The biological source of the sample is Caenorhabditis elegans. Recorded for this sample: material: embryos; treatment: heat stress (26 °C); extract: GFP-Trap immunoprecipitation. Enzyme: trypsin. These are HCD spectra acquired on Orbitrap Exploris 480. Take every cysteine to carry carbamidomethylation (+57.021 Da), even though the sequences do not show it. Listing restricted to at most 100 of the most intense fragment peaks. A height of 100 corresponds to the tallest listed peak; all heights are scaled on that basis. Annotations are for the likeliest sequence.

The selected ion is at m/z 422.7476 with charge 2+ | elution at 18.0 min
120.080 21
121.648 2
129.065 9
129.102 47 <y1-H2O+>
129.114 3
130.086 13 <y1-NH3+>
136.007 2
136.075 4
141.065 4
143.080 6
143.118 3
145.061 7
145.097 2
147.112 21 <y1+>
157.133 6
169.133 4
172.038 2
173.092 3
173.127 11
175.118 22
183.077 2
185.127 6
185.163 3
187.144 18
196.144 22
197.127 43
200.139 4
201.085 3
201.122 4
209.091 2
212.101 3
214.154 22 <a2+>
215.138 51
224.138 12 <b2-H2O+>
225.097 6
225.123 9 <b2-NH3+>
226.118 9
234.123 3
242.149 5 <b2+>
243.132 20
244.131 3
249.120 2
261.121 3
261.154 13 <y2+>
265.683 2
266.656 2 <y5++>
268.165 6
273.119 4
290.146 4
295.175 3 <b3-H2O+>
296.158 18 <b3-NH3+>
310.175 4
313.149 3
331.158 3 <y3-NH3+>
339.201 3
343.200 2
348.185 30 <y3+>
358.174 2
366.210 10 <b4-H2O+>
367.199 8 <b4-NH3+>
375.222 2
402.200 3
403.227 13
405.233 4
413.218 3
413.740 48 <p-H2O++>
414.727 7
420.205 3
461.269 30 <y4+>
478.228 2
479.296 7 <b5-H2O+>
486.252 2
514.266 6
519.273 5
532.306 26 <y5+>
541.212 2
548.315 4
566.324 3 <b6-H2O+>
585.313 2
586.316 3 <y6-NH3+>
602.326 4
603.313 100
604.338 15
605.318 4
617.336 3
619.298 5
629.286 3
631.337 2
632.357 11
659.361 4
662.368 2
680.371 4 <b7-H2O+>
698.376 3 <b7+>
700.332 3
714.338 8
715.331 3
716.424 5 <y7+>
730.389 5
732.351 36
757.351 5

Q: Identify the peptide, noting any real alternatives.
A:
1. QLAALSNK - 99%

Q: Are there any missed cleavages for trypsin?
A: No.